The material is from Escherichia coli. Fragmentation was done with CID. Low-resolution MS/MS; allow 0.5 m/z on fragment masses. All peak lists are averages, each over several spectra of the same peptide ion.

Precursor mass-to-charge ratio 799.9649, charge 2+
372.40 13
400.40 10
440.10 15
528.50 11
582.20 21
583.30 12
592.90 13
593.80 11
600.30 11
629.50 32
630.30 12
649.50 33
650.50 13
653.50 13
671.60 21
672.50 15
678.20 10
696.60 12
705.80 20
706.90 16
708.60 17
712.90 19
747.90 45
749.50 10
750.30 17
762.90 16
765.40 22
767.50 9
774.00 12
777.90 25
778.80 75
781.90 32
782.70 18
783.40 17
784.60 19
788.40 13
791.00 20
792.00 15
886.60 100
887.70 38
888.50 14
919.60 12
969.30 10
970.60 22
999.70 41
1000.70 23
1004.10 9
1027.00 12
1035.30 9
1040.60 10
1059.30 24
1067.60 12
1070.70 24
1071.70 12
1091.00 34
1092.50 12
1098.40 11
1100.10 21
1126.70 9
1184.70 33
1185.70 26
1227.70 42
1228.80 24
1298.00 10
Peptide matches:
1. TSLINAISGLTRPQK | 0.99
Modified residues: none
Elemental formula: C69H123N21O22
Calculated mass: 1597.9152 Da
Bond coverage: 10 of 14
Species: Escherichia coli
Residues the ladder does not order: S2-L3, G9-L10, P13-K15
Identified fragments:
372.40 13 y3
400.40 10 y7++
440.10 15 none
528.50 11 y4
582.20 21 none
583.30 12 none
592.90 13 y11++
593.80 11 none
600.30 11 b6
629.50 32 y5
630.30 12 none
649.50 33 y12++
650.50 13 none
653.50 13 none
671.60 21 none
672.50 15 none
678.20 10 none
696.60 12 none
705.80 20 none
706.90 16 none
708.60 17 none
712.90 19 none
747.90 45 none
749.50 10 y14++
750.30 17 none
762.90 16 none
765.40 22 none
767.50 9 none
774.00 12 none
777.90 25 none
778.80 75 none
781.90 32 none
782.70 18 none
783.40 17 b8-NH3
784.60 19 none
788.40 13 none
791.00 20 prec-H2O++
792.00 15 none
886.60 100 y8
887.70 38 y8 13C
888.50 14 none
919.60 12 none
969.30 10 none
970.60 22 b10
999.70 41 y9
1000.70 23 y9 13C
1004.10 9 none
1027.00 12 none
1035.30 9 none
1040.60 10 none
1059.30 24 none
1067.60 12 none
1070.70 24 y10
1071.70 12 none
1091.00 34 none
1092.50 12 none
1098.40 11 none
1100.10 21 none
1126.70 9 none
1184.70 33 y11
1185.70 26 y11 13C
1227.70 42 b12
1228.80 24 b12 13C
1298.00 10 none